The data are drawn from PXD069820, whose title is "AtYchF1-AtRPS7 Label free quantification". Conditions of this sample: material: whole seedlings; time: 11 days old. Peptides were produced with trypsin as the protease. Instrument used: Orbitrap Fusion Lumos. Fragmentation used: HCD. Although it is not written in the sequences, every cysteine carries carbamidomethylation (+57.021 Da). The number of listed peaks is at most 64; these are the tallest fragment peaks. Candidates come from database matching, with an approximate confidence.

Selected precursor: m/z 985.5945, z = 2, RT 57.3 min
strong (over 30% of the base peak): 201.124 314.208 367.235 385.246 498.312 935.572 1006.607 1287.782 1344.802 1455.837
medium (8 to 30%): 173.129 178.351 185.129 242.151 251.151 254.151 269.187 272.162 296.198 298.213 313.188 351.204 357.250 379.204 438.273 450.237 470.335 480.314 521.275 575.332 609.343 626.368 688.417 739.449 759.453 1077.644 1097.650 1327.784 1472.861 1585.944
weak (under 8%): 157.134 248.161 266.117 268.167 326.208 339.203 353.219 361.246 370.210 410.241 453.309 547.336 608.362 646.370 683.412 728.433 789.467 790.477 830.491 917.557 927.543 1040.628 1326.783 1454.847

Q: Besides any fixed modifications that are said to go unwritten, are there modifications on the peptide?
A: No reportable modification.

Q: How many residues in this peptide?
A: Residues: 19.

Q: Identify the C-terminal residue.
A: Lysine [K].

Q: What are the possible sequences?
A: SLLALQGPLAAPVLQHLTK 0.99

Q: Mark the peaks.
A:
248.161: y2
361.246: y3
626.368: y5
739.449: y6
935.572: y8
1006.607: y9
1077.644: y10
1287.782: y12
1585.944: y15
201.124: b2
314.208: b3
385.246: b4
683.412: b7
609.343: y5-NH3
917.557: y8-H2O
1326.783: y13-H2O
296.198: b3-H2O
367.235: b4-H2O
173.129: a2
357.250: a4
157.134: internal LA-CO
185.129: internal LA
242.151: internal LQ
251.151: internal HL
268.167: internal GPL
298.213: internal LLA
313.188: internal ALQ
339.203: internal GPLA
353.219: internal PLAA
370.210: internal ALQG
438.273: internal PVLQ
575.332: internal PVLQH
688.417: internal PVLQHL
1327.784: y13-H2O isotope

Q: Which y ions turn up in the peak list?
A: y2, y3, y5, y6, y8, y9, y10, y12 and y15.

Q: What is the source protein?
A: Aminomethyltransferase, mitochondrial (GDCST, O65396), residues 182 to 200; it is shared, with other genes numbering 1.